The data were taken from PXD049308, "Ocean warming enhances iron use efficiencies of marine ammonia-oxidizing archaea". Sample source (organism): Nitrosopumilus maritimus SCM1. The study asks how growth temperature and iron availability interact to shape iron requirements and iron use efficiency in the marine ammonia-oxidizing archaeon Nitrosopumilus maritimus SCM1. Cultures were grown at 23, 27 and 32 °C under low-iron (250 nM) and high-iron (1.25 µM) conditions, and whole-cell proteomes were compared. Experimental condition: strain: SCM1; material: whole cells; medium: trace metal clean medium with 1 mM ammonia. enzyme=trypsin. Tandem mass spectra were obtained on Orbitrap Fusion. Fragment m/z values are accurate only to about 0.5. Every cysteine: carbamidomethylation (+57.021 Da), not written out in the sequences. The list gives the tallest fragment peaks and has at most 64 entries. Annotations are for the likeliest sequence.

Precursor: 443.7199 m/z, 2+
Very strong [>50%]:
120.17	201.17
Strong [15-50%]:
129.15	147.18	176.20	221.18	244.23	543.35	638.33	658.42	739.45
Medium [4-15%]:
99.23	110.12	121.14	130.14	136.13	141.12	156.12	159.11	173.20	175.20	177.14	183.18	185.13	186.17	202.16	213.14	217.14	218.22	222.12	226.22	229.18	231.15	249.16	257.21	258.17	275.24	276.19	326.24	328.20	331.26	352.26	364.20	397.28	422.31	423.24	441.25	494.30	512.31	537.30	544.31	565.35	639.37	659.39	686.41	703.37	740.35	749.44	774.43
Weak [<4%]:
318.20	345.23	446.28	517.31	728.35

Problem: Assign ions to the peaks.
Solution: 147.18 is y1, 275.24 is y2, 422.31 is y3, 537.30 is y4, 638.33 is y5, 739.45 is y6, 249.16 is b2, 129.15 is y1-18, 257.21 is y2-18, 258.17 is y2-17, 231.15 is b2-18, 221.18 is a2, 423.24 is y3 13C, 639.37 is y5 13C

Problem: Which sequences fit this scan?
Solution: FTTDFQK - 99%

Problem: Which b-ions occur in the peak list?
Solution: b2.

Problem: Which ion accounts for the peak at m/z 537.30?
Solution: The ion y4 accounts for m/z 537.30: the last 4 residues (DFQK), charge 1+.

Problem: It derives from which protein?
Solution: RiboL-PSP-HEPN domain-containing protein (Nmar_0887, A9A272), residues 154 to 160.

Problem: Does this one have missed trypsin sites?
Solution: No missed cleavages.